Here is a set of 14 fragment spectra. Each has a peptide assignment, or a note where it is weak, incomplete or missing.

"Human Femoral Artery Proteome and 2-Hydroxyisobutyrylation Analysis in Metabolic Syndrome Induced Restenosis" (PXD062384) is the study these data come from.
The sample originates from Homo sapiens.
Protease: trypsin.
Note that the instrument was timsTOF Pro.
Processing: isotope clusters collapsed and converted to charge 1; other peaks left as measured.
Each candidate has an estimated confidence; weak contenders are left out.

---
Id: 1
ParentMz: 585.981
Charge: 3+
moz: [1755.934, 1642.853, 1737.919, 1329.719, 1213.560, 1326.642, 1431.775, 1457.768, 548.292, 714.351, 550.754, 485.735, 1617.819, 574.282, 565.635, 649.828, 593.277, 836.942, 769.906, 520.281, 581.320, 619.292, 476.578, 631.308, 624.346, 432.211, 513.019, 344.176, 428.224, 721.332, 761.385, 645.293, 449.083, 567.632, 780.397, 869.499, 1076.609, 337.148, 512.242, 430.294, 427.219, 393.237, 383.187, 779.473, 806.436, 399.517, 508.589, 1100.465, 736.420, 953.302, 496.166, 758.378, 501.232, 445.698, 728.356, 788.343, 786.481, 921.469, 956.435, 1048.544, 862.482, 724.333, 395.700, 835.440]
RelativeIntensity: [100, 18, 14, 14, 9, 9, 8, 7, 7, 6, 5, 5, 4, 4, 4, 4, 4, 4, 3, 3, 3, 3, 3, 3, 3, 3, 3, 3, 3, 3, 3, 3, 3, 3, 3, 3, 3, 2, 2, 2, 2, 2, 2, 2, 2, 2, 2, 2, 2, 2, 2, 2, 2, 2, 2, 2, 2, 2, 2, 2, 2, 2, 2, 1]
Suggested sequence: [Delta:H(2)C(2)]-LGETYKDHENIVIAK - doubtful
Marked peaks:
- 1755.934: p
- 1329.719: y11
- 1213.560: b10
- 1326.642: b11
- 485.735: b8++
- 769.906: b13++
- 761.385: b13-NH3++
- 780.397: y13++
- 427.219: b4
- 786.481: y7

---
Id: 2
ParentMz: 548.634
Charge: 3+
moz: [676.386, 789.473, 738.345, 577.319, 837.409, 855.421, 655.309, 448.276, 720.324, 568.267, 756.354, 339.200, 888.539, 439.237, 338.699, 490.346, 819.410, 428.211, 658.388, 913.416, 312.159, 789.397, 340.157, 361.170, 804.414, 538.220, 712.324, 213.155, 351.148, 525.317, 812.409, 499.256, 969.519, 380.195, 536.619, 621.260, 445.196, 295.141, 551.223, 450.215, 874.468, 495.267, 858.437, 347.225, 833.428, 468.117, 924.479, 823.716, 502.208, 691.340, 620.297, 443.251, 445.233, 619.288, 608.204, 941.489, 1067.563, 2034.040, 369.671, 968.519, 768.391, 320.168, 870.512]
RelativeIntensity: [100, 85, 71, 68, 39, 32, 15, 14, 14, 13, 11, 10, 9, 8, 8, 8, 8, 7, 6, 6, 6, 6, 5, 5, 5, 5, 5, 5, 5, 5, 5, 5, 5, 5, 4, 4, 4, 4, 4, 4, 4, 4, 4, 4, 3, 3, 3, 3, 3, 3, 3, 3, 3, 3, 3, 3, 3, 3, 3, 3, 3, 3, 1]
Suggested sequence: SLHETSTVLVETVTK - confident
Formula: C71H122N18O26 | Protein match: Filamin-C (FLNC, Q14315) | Cleavage: one end was not made by the enzyme
Marked peaks:
- 676.386: y6
- 789.473: y7
- 738.345: b7-H2O
- 577.319: y5
- 837.409: b8-H2O
- 855.421: b8
- 655.309: b6
- 448.276: y4
- 568.267: b5
- 756.354: b7
- 888.539: y8
- 338.699: y6++
- 428.211: b8++
- 658.388: y6-H2O
- 380.195: int LHE
- 347.225: y3
- 443.251: int LVET
- 1067.563: b10
- 369.671: b7-H2O++
- 968.519: b9
- 320.168: b3-H2O

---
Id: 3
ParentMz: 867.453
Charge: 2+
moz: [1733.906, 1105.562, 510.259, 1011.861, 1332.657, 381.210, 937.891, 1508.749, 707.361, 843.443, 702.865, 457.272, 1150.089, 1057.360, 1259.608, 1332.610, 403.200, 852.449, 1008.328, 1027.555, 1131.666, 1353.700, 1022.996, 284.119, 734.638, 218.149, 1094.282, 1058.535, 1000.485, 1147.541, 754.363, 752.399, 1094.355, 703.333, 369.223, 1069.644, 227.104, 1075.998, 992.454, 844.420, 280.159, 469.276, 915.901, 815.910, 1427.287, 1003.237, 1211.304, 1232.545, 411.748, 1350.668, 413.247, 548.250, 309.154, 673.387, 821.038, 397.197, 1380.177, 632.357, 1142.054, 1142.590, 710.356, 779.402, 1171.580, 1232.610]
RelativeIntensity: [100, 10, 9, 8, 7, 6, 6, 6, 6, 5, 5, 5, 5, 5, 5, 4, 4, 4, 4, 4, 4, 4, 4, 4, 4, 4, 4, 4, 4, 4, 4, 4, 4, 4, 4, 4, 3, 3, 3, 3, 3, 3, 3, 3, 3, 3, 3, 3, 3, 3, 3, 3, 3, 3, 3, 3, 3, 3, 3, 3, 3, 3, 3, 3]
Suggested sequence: LLETIDQLYLEYAK, carrying a sodium ion in place of a proton (+21.982 Da) at an undetermined site - tentative
Marked peaks:
- 1733.906: p
- 510.259: y4
- 381.210: y3
- 707.361: b6
- 1027.555: y8
- 1353.700: b11
- 218.149: y2
- 754.363: y12++
- 1142.590: y9

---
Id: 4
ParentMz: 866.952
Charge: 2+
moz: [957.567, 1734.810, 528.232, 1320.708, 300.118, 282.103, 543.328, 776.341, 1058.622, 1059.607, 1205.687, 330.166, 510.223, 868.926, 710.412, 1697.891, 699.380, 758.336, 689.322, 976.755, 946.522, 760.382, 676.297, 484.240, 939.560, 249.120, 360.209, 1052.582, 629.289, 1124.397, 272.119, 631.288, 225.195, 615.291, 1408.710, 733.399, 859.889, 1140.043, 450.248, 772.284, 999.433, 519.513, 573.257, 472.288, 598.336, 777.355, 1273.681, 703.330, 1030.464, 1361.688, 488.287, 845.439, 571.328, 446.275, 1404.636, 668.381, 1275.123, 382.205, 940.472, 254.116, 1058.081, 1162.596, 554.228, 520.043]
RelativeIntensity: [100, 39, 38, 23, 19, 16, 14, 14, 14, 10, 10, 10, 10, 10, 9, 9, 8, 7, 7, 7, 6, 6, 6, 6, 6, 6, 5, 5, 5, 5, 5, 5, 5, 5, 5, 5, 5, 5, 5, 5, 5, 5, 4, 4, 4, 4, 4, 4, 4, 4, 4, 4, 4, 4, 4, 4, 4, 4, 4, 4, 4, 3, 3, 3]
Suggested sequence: [Delta:H(2)C(2)]-DGTIDFTPGSELLITK - doubtful
Marked peaks:
- 957.567: y9
- 528.232: b5
- 1320.708: y12
- 300.118: b3
- 282.103: b3-H2O
- 776.341: b7
- 1058.622: y10
- 1205.687: y11
- 330.166: int TID
- 510.223: b5-H2O
- 758.336: b7-H2O
- 484.240: int PGSEL
- 939.560: y9-H2O
- 272.119: a3
- 999.433: b10-H2O

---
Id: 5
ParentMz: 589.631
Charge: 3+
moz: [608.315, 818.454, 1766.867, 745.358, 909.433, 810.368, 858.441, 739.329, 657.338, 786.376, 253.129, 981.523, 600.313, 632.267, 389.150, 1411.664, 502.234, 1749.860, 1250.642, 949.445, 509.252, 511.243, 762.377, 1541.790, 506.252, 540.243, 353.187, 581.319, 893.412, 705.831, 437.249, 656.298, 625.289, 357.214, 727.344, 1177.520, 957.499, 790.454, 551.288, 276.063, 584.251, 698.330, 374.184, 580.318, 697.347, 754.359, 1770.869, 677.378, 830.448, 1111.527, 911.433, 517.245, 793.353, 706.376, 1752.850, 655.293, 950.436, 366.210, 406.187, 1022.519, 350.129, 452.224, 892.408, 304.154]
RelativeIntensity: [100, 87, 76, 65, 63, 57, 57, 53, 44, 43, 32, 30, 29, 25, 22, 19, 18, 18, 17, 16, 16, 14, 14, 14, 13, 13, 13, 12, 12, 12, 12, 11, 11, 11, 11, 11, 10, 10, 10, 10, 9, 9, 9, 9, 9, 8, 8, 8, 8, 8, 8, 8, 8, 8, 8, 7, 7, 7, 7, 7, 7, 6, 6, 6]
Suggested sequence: DKIC[Carbamidomethyl]DLLVANNHFAH - fairly confident
Formula: C77H119N23O23S | Protein match: Inter-alpha-trypsin inhibitor heavy chain H1 (ITIH1, P19827) | Cleavage: one end was not made by the enzyme
Marked peaks:
- 1766.867: p
- 745.358: b6
- 909.433: y8
- 810.368: y7
- 858.441: b7
- 739.329: y6
- 632.267: b5
- 389.150: int IC[Carbamidomethyl]D
- 502.234: int IC[Carbamidomethyl]DL
- 1250.642: y11
- 511.243: y4
- 762.377: y13++
- 705.831: y12++
- 625.289: y5
- 357.214: b3
- 727.344: b6-H2O
- 957.499: b8
- 551.288: y14+++
- 374.184: y3
- 697.347: b12++
- 830.448: a7
- 517.245: b4
- 1022.519: y9
- 892.408: y8-NH3

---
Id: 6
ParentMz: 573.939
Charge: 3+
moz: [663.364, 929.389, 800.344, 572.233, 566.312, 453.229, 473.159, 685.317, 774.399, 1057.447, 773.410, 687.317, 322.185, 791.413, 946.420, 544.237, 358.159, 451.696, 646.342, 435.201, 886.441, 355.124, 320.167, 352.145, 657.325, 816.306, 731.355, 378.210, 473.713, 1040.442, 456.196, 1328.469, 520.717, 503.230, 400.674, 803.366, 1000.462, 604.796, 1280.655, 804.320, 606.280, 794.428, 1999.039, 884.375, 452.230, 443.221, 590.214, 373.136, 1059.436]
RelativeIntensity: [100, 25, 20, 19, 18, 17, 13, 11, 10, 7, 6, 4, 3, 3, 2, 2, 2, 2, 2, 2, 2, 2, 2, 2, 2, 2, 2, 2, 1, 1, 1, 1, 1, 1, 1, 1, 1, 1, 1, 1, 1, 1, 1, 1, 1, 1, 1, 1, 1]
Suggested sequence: C[Cysteinyl]HLVIDEQPLMFR - fairly confident
Formula: C74H118N20O21S3 | Protein match: LIM and senescent cell antigen-like-containing domain protein 2 (LIMS2, Q7Z4I7)
Marked peaks:
- 663.364: y5
- 929.389: b7
- 800.344: b6
- 572.233: b4
- 566.312: y4
- 453.229: y3
- 473.159: b3
- 685.317: b5
- 774.399: y6-NH3
- 1057.447: b8
- 322.185: y2
- 544.237: a4
- 358.159: int IDE
- 646.342: y5-NH3
- 355.124: int DEQ-H2O
- 657.325: a5
- 456.196: b7-H2O++
- 520.717: b8-NH3++
- 400.674: b6++
- 373.136: int DEQ

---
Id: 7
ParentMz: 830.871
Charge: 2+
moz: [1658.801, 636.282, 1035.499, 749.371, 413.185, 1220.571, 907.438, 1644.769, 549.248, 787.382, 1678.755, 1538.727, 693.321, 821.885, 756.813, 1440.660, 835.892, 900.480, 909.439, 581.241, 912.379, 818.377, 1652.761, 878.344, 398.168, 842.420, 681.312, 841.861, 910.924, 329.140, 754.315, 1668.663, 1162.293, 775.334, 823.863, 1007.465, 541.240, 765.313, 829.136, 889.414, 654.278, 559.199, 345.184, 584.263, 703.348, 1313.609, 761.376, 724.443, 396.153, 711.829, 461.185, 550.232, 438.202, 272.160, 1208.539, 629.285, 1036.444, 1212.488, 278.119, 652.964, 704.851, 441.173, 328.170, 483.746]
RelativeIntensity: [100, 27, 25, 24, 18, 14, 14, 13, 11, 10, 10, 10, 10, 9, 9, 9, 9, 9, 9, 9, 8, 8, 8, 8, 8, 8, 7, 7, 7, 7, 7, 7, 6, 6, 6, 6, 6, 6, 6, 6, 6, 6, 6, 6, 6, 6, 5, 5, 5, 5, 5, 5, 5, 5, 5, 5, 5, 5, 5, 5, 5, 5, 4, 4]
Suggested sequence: GYGYGQGAGTLSTDKGE - fairly confident
Formula: C70H105N19O28 | Protein match: Cysteine and glycine-rich protein 1 (CSRP1, P21291) | Cleavage: one end was not made by the enzyme
Marked peaks:
- 636.282: y6
- 1035.499: y11
- 749.371: y7
- 1220.571: y13
- 907.438: y9
- 549.248: y5
- 821.885: p-H2O++
- 1440.660: y15
- 912.379: b10
- 754.315: b8
- 1007.465: b11-H2O
- 889.414: y9-H2O
- 711.829: y15-H2O++
- 272.160: int GTL
- 441.173: b4

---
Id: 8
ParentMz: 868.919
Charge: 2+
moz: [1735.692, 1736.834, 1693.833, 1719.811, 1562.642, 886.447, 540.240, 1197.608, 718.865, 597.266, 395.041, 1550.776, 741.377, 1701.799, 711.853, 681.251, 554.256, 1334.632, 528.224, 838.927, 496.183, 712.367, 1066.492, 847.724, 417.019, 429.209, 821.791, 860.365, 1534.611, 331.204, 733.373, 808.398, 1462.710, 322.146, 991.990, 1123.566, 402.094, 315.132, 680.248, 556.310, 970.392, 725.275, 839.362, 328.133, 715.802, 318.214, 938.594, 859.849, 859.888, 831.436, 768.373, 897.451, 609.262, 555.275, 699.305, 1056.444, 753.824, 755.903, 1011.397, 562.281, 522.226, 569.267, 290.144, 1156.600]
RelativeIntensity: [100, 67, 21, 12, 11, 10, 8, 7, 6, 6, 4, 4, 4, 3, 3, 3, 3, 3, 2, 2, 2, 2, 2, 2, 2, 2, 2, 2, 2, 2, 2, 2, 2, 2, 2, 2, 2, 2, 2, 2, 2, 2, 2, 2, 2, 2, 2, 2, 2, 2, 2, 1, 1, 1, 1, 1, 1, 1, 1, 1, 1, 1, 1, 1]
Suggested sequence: GEAGPQGPR[Deamidated]GSEGPQGVR - doubtful; or GEAGPQGPRGSEGPQ[Deamidated]GVR - doubtful
The site of the modification is ambiguous.
Marked peaks (best match):
- 1736.834: p
- 886.447: y9
- 540.240: b6
- 1197.608: y12
- 597.266: b7
- 1550.776: y16
- 711.853: y14++
- 331.204: y3
- 1462.710: y15-NH3
- 1123.566: y11-NH3
- 315.132: b4
- 556.310: y5
- 562.281: y11-NH3++
- 522.226: b6-H2O
- 569.267: a7

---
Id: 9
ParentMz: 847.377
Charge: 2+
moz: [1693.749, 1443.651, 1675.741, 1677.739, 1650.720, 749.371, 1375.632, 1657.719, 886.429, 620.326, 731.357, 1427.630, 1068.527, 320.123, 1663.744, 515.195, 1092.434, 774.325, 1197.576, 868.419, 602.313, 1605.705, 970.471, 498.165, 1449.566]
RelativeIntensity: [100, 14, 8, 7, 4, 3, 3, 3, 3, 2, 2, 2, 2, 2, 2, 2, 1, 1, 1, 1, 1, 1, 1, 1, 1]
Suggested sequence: SYSC[Carbamidomethyl]QVT[Dehydrated]HEGSTVEK - doubtful
Marked peaks:
- 1693.749: p
- 1443.651: y13
- 749.371: y7
- 886.429: y8
- 620.326: y6
- 731.357: y7-H2O
- 1068.527: y10
- 320.123: b3-H2O
- 774.325: b14++
- 868.419: y8-H2O
- 602.313: y6-H2O
- 498.165: b4

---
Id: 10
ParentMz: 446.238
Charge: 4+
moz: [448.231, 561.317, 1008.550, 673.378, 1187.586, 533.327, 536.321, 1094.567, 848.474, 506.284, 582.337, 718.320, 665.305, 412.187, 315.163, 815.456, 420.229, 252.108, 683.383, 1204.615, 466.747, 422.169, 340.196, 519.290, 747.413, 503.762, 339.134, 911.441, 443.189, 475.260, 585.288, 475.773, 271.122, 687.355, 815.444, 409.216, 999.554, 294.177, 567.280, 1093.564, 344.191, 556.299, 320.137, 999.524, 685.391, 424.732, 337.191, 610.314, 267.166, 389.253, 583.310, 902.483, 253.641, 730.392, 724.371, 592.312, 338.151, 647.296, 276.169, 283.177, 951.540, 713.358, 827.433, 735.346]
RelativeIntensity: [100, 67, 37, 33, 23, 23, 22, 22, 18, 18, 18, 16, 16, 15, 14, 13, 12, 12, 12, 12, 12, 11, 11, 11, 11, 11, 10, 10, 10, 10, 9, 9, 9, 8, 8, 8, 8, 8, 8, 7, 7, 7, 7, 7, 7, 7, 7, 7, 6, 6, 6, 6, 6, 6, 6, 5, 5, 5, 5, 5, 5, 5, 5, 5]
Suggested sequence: VHGPGIQSGTTNKPNKF - confident
Formula: C78H124N24O24 | Protein match: Filamin-A (FLNA, P21333) | Cleavage: one end was not made by the enzyme
Marked peaks:
- 448.231: b5
- 561.317: b6
- 848.474: y7
- 1204.615: y11-NH3
- 466.747: y8-NH3++
- 340.196: int NKP
- 747.413: y6
- 503.762: y9++
- 475.260: y8++
- 687.355: y13-H2O++
- 294.177: y2
- 1093.564: y10
- 344.191: int TNK
- 424.732: y7++
- 730.392: y6-NH3
- 276.169: y2-H2O

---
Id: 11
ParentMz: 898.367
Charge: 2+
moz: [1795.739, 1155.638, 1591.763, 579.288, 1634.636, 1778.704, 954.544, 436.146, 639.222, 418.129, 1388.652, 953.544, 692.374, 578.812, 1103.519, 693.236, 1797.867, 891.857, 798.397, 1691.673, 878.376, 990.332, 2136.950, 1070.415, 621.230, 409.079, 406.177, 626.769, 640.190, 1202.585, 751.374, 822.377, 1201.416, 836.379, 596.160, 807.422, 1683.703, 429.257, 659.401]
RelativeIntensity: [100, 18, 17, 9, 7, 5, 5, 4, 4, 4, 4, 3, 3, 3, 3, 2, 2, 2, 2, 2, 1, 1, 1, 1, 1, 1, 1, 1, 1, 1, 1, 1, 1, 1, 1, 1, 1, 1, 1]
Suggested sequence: C[Cysteinyl]GEGQVC[Carbamidomethyl]HNLPGSYR - doubtful
Marked peaks:
- 1795.739: p
- 579.288: y5
- 692.374: y6
- 1103.519: y9
- 693.236: b6
- 990.332: b8
- 409.079: b3
- 1202.585: y10

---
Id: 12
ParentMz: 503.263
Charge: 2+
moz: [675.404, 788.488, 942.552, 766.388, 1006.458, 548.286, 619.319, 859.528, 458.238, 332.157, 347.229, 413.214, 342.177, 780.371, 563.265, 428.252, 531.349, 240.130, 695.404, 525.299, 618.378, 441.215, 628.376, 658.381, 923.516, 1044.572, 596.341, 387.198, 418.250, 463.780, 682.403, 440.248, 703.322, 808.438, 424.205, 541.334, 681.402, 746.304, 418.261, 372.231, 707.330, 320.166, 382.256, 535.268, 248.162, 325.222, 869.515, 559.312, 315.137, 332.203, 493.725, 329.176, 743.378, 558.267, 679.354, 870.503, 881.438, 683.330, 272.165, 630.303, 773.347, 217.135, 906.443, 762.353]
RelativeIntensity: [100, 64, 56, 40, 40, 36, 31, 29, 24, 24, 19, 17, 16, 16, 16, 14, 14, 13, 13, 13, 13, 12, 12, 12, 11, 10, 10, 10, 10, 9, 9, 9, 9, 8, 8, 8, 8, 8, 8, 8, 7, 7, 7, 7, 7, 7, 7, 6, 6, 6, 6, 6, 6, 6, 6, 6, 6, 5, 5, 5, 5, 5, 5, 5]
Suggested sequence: [Delta:H(2)C(2)]-VNFAMNVGK - leaning
Marked peaks:
- 766.388: y7
- 548.286: y5
- 619.319: y6
- 458.238: b4
- 240.130: b2
- 441.215: b4-NH3
- 387.198: b3
- 703.322: b6

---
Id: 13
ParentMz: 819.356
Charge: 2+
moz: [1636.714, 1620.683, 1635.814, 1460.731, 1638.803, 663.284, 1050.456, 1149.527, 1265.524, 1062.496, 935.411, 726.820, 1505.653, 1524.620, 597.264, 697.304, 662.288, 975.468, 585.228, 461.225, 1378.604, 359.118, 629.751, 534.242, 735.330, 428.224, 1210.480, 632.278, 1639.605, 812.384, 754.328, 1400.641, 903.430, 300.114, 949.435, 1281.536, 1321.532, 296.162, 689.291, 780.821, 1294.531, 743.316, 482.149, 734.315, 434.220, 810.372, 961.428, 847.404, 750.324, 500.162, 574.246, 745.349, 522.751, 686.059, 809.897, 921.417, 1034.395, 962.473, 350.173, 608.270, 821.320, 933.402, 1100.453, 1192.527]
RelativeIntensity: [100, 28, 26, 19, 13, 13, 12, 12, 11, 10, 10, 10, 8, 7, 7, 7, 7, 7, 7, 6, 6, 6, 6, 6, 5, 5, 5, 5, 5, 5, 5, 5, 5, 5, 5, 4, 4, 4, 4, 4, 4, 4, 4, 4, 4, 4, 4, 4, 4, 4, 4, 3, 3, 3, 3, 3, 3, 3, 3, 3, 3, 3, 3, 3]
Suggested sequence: IWQC[Carbamidomethyl]HSHGWGQQN - leaning
Marked peaks:
- 1050.456: y9
- 1505.653: b12
- 1524.620: y12
- 428.224: b3
- 1210.480: y10
- 632.278: y5
- 1321.532: y11-NH3
- 689.291: y6
- 1192.527: b9

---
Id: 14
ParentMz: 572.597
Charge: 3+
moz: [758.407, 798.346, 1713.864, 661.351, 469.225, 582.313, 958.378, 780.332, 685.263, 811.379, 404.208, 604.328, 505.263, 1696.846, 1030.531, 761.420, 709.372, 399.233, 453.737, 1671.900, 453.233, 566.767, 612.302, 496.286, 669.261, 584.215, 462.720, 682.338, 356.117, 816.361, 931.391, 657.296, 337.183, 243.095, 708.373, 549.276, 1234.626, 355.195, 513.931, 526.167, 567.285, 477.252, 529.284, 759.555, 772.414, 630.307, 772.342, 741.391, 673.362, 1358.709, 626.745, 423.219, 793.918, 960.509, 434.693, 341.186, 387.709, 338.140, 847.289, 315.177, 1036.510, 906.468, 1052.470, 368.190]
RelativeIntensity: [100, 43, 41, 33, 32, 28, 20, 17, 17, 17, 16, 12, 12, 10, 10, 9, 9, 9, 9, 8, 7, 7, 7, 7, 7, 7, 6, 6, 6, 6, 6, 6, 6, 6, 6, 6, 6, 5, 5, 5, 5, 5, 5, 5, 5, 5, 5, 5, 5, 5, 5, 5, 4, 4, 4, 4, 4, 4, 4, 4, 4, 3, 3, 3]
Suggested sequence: DAMHETLC[Carbamidomethyl]PGVTDAAK - confident
Formula: C70H114N20O26S2 | Protein match: Collagen alpha-3(VI) chain (COL6A3, P12111) | Cleavage: one end was not made by the enzyme
Marked peaks:
- 758.407: y8
- 798.346: b7
- 661.351: y7
- 958.378: b8
- 780.332: b7-H2O
- 685.263: b6
- 604.328: y6
- 505.263: y5
- 584.215: b5